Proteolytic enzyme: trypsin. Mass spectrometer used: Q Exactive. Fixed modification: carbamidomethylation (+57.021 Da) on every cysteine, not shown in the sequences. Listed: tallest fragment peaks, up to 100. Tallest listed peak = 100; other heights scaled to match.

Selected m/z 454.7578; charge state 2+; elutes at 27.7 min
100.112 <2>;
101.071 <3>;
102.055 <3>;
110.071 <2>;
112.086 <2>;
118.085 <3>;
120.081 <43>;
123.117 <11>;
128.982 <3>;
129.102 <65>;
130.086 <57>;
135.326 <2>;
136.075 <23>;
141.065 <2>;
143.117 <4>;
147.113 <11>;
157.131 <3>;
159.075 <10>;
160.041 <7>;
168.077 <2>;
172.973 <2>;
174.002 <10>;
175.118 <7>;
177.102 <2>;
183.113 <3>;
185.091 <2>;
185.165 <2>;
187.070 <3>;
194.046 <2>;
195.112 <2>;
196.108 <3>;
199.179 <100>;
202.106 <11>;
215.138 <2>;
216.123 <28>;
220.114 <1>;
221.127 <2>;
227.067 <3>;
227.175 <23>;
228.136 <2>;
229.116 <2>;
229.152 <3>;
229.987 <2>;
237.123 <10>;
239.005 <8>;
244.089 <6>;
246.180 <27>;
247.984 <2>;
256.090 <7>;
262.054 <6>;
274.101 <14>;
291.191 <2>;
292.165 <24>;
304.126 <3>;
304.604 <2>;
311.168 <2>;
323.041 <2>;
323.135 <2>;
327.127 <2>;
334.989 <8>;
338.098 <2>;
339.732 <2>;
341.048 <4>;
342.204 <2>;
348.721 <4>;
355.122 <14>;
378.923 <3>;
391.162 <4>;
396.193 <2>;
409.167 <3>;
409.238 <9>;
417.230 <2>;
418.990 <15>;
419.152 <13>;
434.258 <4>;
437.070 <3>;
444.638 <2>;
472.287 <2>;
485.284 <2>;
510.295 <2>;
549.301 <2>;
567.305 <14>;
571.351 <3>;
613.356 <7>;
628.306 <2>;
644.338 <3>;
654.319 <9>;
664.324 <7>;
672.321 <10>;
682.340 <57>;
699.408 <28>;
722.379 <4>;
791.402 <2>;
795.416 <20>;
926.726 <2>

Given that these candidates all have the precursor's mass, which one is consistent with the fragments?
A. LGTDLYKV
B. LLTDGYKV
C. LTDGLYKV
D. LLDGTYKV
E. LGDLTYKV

(D)
Matching the b and y ions to the spectrum gives 4 for A, 6 for B, 5 for C, 9 for D and 5 for E.

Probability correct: 99%
Annotated peaks: 118.085 [y1], 136.075 [imm Y], 199.179 [a2], 227.175 [b2], 229.152 [y2-NH3], 246.180 [y2], 256.090 [internal DGT-H2O], 274.101 [internal DGT], 342.204 [b3], 409.238 [y3], 510.295 [y4], 549.301 [y5-H2O], 567.305 [y5], 664.324 [y6-H2O], 682.340 [y6], 795.416 [y7]